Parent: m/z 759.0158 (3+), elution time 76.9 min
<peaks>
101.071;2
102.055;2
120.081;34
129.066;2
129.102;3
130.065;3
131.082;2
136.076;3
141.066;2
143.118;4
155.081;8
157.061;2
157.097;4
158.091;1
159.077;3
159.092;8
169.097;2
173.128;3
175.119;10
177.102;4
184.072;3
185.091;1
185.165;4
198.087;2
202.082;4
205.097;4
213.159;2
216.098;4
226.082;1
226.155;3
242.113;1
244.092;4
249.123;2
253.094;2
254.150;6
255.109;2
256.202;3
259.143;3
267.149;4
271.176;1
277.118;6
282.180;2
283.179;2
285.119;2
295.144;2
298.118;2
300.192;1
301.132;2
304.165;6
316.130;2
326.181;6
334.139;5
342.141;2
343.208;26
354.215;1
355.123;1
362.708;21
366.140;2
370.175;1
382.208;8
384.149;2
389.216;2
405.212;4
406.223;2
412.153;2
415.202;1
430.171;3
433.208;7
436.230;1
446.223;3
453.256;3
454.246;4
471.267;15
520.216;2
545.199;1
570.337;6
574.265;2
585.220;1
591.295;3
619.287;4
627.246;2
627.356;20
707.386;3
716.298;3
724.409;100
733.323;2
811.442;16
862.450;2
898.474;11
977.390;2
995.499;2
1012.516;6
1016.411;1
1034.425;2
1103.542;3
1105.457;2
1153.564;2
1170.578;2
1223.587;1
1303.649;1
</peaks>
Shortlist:
#1 VGFEWNEDGAGTNSSPGVQPAR - 99%
Mods: none; Chemical formula: C97H143N29O35; Calculated monoisotopic mass: 2274.0301 Da; Explained intensity: 84%; Protein match: Pigment epithelium-derived factor (SERPINF1, Q95121); Protein's organism: Bos taurus
Annotation:
m/z 175.12: y1
m/z 343.21: y3
m/z 471.27: y4
m/z 570.34: y5
m/z 627.36: y6
m/z 724.41: y7
m/z 362.71: y7(2+)
m/z 811.44: y8
m/z 406.22: y8(2+)
m/z 898.47: y9
m/z 1012.52: y10
m/z 1170.58: y12
m/z 157.10: b2
m/z 304.17: b3
m/z 433.21: b4
m/z 619.29: b5
m/z 733.32: b6
m/z 977.39: b8
m/z 1034.43: b9
m/z 1105.46: b10
m/z 158.09: y1-NH3
m/z 326.18: y3-NH3
m/z 453.26: y4-H2O
m/z 707.39: y7-NH3
m/z 995.50: y10-NH3
m/z 1153.56: y12-NH3
m/z 415.20: b4-H2O
m/z 716.30: b6-NH3
m/z 1016.41: b9-H2O
m/z 129.10: a2
m/z 405.21: a4
m/z 591.30: a5
m/z 129.07: int. GA
m/z 131.08: int. GT-CO
m/z 141.07: int. GT-H2O
m/z 155.08: int. PG
m/z 159.08: int. GT
m/z 169.10: int. PA
m/z 177.10: int. GF-CO
m/z 184.07: int. NS-H2O
m/z 185.09: int. SP
m/z 198.09: int. TN-H2O
m/z 202.08: int. NS
m/z 205.10: int. GF
m/z 216.10: int. TN
m/z 226.08: int. NE-H2O
m/z 242.11: int. SPG
m/z 244.09: int. NE
m/z 249.12: int. FE-CO
m/z 254.15: int. PGV
m/z 277.12: int. FE
m/z 298.12: int. EW-H2O
m/z 301.13: int. WN
m/z 316.13: int. EW
m/z 334.14: int. GFE
m/z 382.21: int. PGVQ
m/z 430.17: int. EWN
m/z 520.22: int. GFEW
m/z 545.20: int. WNED
m/z 101.07: imm(Q)
m/z 102.06: imm(E)
m/z 120.08: imm(F)
m/z 159.09: imm(W)

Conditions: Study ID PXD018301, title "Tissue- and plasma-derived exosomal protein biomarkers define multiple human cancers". The study covers Homo sapiens and Mus musculus. Conditions of this sample: strain: Pan02 (pancreatic cancer cell line); material: exosomes from cell culture supernatant; extract: sequential ultracentrifugation, tryptic digest. The enzyme used for digestion was trypsin. Fragmentation used: HCD.